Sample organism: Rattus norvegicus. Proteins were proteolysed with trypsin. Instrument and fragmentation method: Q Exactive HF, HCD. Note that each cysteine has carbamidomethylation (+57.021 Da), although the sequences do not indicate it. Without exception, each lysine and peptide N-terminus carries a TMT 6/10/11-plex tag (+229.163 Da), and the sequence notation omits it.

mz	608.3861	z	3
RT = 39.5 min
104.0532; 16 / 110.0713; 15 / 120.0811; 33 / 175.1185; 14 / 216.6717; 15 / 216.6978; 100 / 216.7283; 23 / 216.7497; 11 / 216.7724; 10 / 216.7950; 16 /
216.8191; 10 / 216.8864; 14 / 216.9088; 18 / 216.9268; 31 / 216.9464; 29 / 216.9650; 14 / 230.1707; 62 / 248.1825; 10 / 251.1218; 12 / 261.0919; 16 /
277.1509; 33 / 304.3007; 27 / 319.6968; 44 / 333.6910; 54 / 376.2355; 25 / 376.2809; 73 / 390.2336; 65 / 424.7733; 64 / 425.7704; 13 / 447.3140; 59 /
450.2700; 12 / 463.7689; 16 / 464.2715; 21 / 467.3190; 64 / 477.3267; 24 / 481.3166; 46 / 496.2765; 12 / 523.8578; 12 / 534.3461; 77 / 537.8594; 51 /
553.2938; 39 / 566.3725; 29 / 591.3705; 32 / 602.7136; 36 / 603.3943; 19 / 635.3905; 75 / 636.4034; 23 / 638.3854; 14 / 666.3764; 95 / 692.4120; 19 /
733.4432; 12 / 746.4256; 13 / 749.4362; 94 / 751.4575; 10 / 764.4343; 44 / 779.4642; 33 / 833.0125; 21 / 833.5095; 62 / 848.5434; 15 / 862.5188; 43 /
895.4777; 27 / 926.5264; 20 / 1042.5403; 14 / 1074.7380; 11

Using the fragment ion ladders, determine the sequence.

Precursor neutral mass is 1822.136 Da (m/z 608.3861, charge state 3+).

Here is the y series, read from the C-terminus and starting from water plus a proton (19.018):
y1 376.2809: +357.2631 = K(+229.16)
y2 477.3267: +101.0458 = T
y3 591.3705: +114.0438 = N
y4 692.4120: +101.0415 = T
y5 749.4362: +57.0242 = G
y6 862.5188: +113.0826 = L/I
From the last y ion to the whole peptide (MH+): 960.62 = a gap, not read here

Result: <960.62>LGTNTK, incomplete where a mass is shown. I and L are not distinguished.

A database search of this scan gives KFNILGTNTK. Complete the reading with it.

960.62 = [+229.1629]-K[+229.1629]FNI (calculated 960.616)
The peptide's calculated mass is 1822.129 Da.

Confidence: near certain
Interpreted peaks: y1 376.2809 | y2 477.3267 | y3 591.3705 | y4 692.4120 | y5 749.4362 | y6 862.5188 | b3 848.5434 | b3^2 424.7733 | b4^2 481.3166 | b5^2 537.8594 | b6^2 566.3725 | p-NH3^3 602.7136 | imm. F 120.0811 | tag ion 230.1707
Another precursor seems to contribute: EHGLIFMETSAK [z=3] - y2 447.3140 | b2 496.2765 | y3 534.3461 | b3 553.2938 | y4 635.3905 | b4 666.3764 | y5 764.4343 | b5 779.4642 | y6 895.4777